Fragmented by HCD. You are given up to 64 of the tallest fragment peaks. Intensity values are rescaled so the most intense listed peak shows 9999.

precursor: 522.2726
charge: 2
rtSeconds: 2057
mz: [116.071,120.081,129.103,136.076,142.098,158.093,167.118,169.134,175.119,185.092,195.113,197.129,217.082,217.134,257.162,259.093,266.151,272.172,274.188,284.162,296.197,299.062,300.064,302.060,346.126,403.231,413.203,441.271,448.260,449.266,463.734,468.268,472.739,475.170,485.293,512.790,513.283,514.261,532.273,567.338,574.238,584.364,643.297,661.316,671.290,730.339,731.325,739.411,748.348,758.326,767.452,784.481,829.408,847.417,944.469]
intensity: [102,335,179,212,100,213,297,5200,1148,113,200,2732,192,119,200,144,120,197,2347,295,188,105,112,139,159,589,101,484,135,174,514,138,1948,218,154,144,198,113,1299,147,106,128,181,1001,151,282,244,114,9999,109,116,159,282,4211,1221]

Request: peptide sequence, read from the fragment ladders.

A neutral mass of 1042.531 Da follows from the precursor at m/z 522.2726 with charge 2+.

y ladder, read from the C-terminal end, beginning with water plus a proton (19.018):
y1 175.119: +156.101 = R
y2 274.188: +99.069 = V
y3 403.231: +129.043 = E
y4 532.273: +129.042 = E
y5 661.316: +129.043 = E
y6 748.348: +87.032 = S
y7 847.417: +99.069 = V
y8 944.469: +97.052 = P
From: last y ion; to: whole peptide (MH+); difference: 99.07 = V

b series, N-terminal residue first, counted from a proton (1.007):
b2 197.129: +196.122 = a gap consistent with P + V
b3 296.197: +99.068 = V

This spectrum was matched to VPVSEEEVR, which has a computed mass of 1042.529 Da.

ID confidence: 99%
Peak annotations: 158.093 (y1-17), 169.134 (a2), 175.119 (y1), 197.129 (b2), 217.082 (int SE), 257.162 (y2-17), 259.093 (int EE), 266.151 (int PVS-18), 274.188 (y2), 284.162 (int PVS), 296.197 (b3), 346.126 (int SEE), 403.231 (y3), 413.203 (int PVSE), 463.734 (y8-18^2), 472.739 (y8^2), 475.170 (int SEEE), 514.261 (y4-18), 532.273 (y4), 661.316 (y5), 671.290 (int PVSEEE), 730.339 (y6-18), 731.325 (y6-17), 748.348 (y6), 829.408 (y7-18), 847.417 (y7), 944.469 (y8)